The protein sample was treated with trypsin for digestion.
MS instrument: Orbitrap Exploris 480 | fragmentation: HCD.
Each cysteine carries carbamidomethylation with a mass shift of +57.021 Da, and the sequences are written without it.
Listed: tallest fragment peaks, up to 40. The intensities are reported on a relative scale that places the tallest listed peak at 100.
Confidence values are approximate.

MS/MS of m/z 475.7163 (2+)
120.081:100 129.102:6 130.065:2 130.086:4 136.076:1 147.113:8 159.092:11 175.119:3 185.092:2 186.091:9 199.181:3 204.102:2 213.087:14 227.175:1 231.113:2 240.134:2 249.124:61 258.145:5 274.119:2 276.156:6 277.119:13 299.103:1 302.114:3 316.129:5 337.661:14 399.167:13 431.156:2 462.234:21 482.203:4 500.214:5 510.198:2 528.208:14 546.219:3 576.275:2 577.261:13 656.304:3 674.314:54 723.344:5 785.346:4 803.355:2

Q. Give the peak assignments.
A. {"120.08": "imm(F)", "249.12": "a2", "674.31": "y5", "462.23": "y3", "337.66": "y5²⁺", "213.09": "internal PD", "528.21": "internal EPDW", "399.17": "internal PDW", "577.26": "y4", "277.12": "b2", "159.09": "imm(W)", "147.11": "y1", "129.10": "y1-H2O", "276.16": "y2", "258.15": "y2-H2O", "316.13": "internal WE", "785.35": "y6-H2O", "130.09": "y1-NH3", "302.11": "internal DW", "656.30": "y5-H2O", "185.09": "internal PD-CO", "431.16": "internal DWE", "274.12": "internal DW-CO", "803.36": "y6"}

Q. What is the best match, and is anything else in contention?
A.
1. FEPDWEK [0.99]

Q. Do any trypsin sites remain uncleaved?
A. No, none.

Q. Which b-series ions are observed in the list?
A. b2.

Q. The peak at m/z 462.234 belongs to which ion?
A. The peak at m/z 462.234 is y3: the last 3 residues (WEK), charge 1+.